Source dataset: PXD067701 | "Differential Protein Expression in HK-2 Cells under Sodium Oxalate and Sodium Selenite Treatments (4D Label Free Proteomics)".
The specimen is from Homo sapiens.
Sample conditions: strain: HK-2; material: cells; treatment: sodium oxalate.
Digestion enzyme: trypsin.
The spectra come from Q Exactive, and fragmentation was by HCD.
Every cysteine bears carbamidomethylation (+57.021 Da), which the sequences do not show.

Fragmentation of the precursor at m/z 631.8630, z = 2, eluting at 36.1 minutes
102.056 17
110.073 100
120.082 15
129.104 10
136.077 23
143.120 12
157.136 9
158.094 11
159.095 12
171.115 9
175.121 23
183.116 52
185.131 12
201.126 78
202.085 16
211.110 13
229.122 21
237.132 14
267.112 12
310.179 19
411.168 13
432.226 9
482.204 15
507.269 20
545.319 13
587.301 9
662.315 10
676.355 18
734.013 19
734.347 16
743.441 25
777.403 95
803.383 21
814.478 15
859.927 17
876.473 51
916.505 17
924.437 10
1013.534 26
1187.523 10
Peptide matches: {"LATYAPVISAEK": "about even"}
Neutral mass: 1261.711 Da
Fragment matches: immonium E (102.056), y1-18 (129.104), immonium Y (136.077), a2 (157.136), b2 (185.131), y7 (743.441), y8 (814.478), b9 (916.505)